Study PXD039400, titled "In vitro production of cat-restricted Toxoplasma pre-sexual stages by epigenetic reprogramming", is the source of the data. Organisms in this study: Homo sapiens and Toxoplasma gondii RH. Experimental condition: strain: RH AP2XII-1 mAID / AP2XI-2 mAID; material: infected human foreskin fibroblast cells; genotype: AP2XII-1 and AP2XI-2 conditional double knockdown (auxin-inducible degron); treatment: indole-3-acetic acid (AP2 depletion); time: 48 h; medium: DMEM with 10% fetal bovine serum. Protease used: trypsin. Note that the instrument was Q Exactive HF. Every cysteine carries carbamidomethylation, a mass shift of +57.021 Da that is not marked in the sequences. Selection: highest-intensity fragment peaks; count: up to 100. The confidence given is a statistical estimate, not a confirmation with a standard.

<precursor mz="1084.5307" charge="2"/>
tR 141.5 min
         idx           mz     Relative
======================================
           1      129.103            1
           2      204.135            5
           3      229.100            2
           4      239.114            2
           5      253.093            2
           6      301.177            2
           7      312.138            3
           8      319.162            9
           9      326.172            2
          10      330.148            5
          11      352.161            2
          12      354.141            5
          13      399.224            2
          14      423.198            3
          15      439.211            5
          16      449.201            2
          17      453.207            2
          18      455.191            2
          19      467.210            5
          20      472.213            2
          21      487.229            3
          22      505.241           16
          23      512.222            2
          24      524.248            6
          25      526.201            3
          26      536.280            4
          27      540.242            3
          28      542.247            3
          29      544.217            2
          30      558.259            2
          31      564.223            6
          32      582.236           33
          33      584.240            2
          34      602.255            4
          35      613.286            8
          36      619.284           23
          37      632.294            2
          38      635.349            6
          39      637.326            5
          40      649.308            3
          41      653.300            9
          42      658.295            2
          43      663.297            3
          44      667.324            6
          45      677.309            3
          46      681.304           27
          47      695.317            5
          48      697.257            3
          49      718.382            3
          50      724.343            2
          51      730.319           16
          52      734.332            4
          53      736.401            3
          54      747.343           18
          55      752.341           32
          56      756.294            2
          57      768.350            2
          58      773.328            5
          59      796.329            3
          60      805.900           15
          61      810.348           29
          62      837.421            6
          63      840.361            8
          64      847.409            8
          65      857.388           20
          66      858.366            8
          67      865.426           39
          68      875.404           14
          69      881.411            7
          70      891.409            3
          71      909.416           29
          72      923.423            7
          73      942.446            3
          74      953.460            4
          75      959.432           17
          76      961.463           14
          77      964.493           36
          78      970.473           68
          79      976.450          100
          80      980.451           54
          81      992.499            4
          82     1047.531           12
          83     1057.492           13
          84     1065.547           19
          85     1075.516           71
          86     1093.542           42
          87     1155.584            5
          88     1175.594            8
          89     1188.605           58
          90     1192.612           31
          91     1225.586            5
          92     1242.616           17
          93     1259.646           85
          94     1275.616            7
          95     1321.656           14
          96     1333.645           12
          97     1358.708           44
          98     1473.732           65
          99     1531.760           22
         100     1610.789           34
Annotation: y2 (204.135); y3 (319.162); y4 (505.241); y5 (619.284); y6 (747.343); y7 (875.404); y8 (976.450); y9 (1075.516); y10 (1188.605); y11 (1259.646); y12 (1358.708); y13 (1473.732); y14 (1610.789); y14^2 (805.900); y17^2 (970.473); b3 (326.172); b5 (558.259); b6 (695.317); b7 (810.348); b8 (909.416); b9 (980.451); b10 (1093.542); b11 (1192.612); y1-H2O (129.103); y4-H2O (487.229); y5-NH3 (602.255); y6-NH3 (730.319); y7-H2O (857.388); y7-NH3 (858.366); y8-NH3 (959.432); y11-NH3 (1242.616); y17-H2O^2 (961.463); b6-H2O (677.309); b8-H2O (891.409); b14-H2O (1531.760); a6 (667.324); a10 (1065.547); int(PM) (229.100); int(TH) (239.114); int(HD) (253.093); int(PMT-H2O) (312.138); int(PMT) (330.148); int(HDV) (352.161); int(THD) (354.141); int(DVAL) (399.224); int(HDVA) (423.198); int(THDV) (453.207); int(PMTH) (467.210); int(TQQN) (472.213); int(QNWD) (544.217); int(PMTHD) (582.236); int(PMTHDV) (681.304)
Interpretation: IDPMTHDVALVTQQNWDGK
Certainty: almost certain
Modifications: none
Theoretical neutral mass: 2167.0368 Da
Precursor error: +4.6 ppm
Matched intensity: 76%
Cleavages seen: 15 of 18
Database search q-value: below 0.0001
Taxon: Toxoplasma gondii
Precursor neutral mass: 2167.047 Da